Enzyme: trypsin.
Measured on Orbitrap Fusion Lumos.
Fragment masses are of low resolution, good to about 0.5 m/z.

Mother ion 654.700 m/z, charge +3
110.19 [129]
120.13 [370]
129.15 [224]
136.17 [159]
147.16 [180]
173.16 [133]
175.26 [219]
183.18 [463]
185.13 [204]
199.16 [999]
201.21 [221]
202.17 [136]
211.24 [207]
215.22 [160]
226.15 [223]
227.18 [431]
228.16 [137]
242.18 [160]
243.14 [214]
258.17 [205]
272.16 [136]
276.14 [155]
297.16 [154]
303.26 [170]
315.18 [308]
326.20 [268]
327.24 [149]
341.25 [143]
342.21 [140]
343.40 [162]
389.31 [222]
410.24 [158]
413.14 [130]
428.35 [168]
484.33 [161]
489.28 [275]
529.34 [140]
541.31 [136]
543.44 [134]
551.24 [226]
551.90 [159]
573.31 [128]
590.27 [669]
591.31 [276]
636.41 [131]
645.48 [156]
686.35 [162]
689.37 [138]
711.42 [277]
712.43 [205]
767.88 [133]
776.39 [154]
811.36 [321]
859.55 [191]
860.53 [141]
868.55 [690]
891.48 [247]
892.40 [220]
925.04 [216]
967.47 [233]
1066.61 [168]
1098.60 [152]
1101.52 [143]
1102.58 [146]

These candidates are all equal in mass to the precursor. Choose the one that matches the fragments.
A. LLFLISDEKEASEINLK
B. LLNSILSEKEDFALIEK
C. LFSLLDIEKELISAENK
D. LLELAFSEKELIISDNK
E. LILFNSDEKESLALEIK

Result: B, LLNSILSEKEDFALIEK.

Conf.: 0.99
Identified fragments: 147.16 is y1, 276.14 is y2, 389.31 is y3, 573.31 is y5, 711.42 is y12^2, 767.88 is y13^2, 811.36 is y14^2, 868.55 is y15^2, 925.04 is y16^2, 227.18 is b2, 341.25 is b3, 428.35 is b4, 541.31 is b5, 129.15 is y1-H2O, 258.17 is y2-H2O, 484.33 is y4-H2O, 410.24 is b4-H2O, 636.41 is b6-H2O, 199.16 is a2, 120.13 is imm F